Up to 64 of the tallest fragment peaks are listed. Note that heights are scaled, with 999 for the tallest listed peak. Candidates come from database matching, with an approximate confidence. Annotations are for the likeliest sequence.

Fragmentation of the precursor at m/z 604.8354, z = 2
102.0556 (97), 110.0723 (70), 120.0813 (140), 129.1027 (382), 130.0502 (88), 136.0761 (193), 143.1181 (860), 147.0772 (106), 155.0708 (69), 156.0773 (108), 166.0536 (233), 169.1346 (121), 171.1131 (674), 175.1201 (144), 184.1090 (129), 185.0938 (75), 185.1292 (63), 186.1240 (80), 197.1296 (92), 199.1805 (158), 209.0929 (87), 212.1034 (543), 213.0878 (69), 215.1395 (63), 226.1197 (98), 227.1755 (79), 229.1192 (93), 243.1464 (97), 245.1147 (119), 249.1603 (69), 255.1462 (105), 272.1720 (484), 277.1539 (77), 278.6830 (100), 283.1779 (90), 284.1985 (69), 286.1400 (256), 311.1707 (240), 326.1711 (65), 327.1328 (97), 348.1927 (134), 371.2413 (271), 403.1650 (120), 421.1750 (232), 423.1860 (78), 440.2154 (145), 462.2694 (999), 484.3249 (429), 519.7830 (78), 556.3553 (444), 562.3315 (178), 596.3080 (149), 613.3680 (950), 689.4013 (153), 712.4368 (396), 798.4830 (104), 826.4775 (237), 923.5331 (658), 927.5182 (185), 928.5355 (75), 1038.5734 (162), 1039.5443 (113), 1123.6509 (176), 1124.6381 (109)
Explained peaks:
102.06  immonium E
143.12  a2+
169.13  VP-CO internal
171.11  b2+
175.12  y1+
184.11  PN-CO internal
185.09  DP-CO internal
197.13  VP internal
212.10  PN internal
213.09  DP internal
229.12  LD internal
255.15  y2-NH3+
272.17  y2+
286.14  b3+
311.17  PNV internal
326.17  LDP internal
327.13  DPN internal
371.24  y3+
440.22  LDPN internal
462.27  y8++
484.32  y4+
519.78  y9++
596.31  b6+
613.37  y5+
712.44  y6+
826.48  y7+
923.53  y8+
Candidate: GLDPNVEIVPR
Match confidence: very strong
Mods: none; Formula: C53H89N15O17; Calculated mass: 1207.6561 Da; Error: +0.1 ppm; Protein match: BAT2 N-terminal domain-containing protein (AXG93_1487s1160, A0A176WN51); Protein's organism: Marchantia polymorpha; Precursor neutral mass: 1207.656 Da

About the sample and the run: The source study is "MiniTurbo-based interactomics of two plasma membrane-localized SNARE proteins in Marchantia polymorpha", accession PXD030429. The specimen is from Marchantia polymorpha. The study sets up miniTurbo-based proximity biotin labelling in the liverwort Marchantia polymorpha, using the plasma membrane SNARE proteins MpSYP12A and MpSYP13B as baits. Streptavidin pulldowns are compared with a Myc co-immunoprecipitation approach to identify candidate interactors of each SNARE. The protein sample was treated with trypsin for digestion. Instrument and fragmentation method: Q Exactive, HCD.